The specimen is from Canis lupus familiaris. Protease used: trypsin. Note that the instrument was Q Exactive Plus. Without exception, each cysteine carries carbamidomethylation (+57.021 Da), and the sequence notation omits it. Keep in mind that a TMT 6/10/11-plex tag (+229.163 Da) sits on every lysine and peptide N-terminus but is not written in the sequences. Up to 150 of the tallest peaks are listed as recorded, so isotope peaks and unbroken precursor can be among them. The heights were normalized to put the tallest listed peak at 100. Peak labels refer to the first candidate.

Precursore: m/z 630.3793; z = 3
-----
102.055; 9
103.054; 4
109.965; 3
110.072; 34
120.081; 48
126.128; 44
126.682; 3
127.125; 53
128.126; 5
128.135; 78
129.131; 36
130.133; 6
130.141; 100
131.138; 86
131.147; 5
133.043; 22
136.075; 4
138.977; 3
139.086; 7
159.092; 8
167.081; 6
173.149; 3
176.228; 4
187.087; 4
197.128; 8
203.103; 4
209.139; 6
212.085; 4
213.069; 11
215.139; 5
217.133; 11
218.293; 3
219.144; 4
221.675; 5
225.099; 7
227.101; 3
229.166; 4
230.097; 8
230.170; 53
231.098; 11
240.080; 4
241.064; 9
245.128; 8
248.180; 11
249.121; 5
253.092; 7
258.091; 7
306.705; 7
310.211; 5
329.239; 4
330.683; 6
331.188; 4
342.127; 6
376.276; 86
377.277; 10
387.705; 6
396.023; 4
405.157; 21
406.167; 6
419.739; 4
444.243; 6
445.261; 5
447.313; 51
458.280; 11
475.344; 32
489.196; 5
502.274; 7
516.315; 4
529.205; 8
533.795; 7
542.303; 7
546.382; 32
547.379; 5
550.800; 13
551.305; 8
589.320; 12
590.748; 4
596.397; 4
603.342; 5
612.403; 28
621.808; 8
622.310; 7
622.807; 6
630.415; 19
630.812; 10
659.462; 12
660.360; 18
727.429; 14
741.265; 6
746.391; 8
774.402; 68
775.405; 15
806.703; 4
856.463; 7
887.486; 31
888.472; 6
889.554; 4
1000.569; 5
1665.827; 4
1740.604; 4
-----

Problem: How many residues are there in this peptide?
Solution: Peptide length = 13 residues.

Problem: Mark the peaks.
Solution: 376.276 [y1], 447.313 [y2], 546.382 [y3], 659.462 [y4], 889.554 [y6], 329.239 [b1], 458.280 [b2], 589.320 [b3], 660.360 [b4], 774.402 [b5], 887.486 [b6], 1000.569 [b7], 102.055 [imm(E)], 230.170 [tag ion], 126.128 [reporter], 127.125 [reporter], 128.126 [reporter], 128.135 [reporter], 129.131 [reporter], 130.133 [reporter], 130.141 [reporter], 131.138 [reporter], 131.147 [reporter], 377.277 [y1 isotope], 775.405 [b5 isotope]

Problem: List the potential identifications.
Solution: VEMANLLTELVAK, probability 0.99